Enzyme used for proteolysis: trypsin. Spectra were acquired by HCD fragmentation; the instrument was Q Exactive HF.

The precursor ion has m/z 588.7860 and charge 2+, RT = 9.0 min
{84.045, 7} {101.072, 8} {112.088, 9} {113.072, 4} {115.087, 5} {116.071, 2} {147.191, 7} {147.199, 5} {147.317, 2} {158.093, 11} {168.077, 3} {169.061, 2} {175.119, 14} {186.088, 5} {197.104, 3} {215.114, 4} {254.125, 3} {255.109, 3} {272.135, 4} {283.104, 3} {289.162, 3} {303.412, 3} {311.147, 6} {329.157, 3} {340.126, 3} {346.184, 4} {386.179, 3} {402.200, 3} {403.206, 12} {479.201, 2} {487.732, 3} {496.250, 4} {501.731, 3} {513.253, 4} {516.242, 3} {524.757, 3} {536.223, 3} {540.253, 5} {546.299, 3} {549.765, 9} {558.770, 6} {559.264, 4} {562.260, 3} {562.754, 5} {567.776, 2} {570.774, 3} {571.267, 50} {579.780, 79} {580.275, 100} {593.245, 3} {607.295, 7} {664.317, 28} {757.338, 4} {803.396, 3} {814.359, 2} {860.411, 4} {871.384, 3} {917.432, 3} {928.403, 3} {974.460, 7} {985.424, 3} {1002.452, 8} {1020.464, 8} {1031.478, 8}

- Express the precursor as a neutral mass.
  Evaluating 2 × (m/z − 1.00728) gives 1175.557 Da.

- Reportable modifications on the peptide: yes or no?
  Negative.

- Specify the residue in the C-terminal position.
  Arginine, written R.

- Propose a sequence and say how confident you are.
  QGGGGRGGFGGGGR 0.99

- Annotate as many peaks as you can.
  84.045 [immonium Q-NH3], 101.072 [a1], 112.088 [immonium R-NH3], 158.093 [a2], 168.077 [b2-H2O], 169.061 [b2-NH3], 175.119 [y1], 186.088 [b2], 215.114 [a3], 272.135 [y3-NH3], 283.104 [b4-NH3], 289.162 [y3], 329.157 [y4-NH3], 340.126 [b5-NH3], 346.184 [y4], 386.179 [y5-NH3], 402.200 [y9-NH3^2], 403.206 [y5], 487.732 [y12-NH3^2], 496.250 [y12^2], 501.731 [b13^2], 513.253 [b6], 516.242 [y13-NH3^2], 524.757 [y13^2], 579.780 [precursor-H2O^2], 580.275 [precursor-NH3^2], 607.295 [y7], 664.317 [y8], 757.338 [b9-NH3], 803.396 [y9-NH3], 814.359 [b10-NH3], 860.411 [y10-NH3], 871.384 [b11-NH3], 917.432 [y11-NH3], 928.403 [b12-NH3], 974.460 [y12-NH3], 985.424 [b13-NH3], 1002.452 [b13], 1031.478 [y13-NH3]

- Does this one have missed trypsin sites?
  Missed sites: 1, after R6.

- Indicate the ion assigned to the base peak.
  The peak at m/z 580.275 is the ion precursor-NH3^2, which here means the whole peptide after loss of ammonia.

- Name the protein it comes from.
  Putative RNA-binding protein RbpA (rbpA, A0A0S4KYE4), residues 86 to 99.